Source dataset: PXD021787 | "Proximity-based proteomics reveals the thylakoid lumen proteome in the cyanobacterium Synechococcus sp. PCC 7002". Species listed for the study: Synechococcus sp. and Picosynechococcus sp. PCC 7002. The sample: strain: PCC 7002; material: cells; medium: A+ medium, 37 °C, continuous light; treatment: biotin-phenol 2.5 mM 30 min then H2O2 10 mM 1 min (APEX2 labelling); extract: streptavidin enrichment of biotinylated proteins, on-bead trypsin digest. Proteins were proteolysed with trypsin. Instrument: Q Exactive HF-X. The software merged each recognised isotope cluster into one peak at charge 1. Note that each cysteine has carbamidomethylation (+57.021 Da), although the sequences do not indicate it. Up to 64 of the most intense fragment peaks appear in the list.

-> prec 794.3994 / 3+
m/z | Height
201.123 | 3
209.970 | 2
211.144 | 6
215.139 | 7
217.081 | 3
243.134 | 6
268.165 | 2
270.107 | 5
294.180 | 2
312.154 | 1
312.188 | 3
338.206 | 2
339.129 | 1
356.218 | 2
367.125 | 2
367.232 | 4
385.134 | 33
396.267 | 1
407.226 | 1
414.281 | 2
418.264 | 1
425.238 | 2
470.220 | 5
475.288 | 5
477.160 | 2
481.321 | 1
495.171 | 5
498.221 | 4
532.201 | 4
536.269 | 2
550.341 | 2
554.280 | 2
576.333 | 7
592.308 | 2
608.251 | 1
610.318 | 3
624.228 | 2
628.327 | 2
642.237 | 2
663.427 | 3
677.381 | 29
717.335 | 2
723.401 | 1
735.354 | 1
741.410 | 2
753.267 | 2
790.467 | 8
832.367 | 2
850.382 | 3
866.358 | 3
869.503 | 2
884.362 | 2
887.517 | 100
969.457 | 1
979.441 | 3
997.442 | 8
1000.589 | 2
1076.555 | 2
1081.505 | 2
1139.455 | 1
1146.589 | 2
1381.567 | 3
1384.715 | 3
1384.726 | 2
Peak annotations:
- 418.264: y4
- 475.288: y5 +G
- 576.333: y6 +T
- 677.381: y7 +T
- 790.467: y8 +I
- 887.517: y9 +P
- 1000.589: y10 +I
- 1384.726: y14
- 243.134: b2 +EL
- 356.218: b3 +L
- 735.354: b6 +SEY
- 850.382: b7 +D
- 997.442: b8 +F
- 1381.567: b12
- 201.123: y4-NH3++
- 869.503: y9-H2O
- 338.206: b3-H2O
- 425.238: b4-H2O
- 554.280: b5-H2O
- 717.335: b6-H2O
- 832.367: b7-H2O
- 979.441: b8-H2O
- 215.139: a2
- 969.457: a8
- 211.144: internal IP
- 217.081: internal SE
- 270.107: internal PGD
- 294.180: internal PIT-H2O
- 312.188: internal PIT
- 385.134: internal PGDD
- 495.171: internal SEYD
- 498.221: internal PGDDI
Peptide call: ELLSEYDFPGDDIPITTGSALK (confidence 0.99)
Mass error: +3.3 ppm
Share of listed intensity explained: 79%
Cleavages seen: 12 of 21
From protein: Elongation factor Tu (tuf, B1XI63)
Residues: 156-177
Residues the ladder does not order: E1-L2, S4-Y6, P9-D12, S19-K22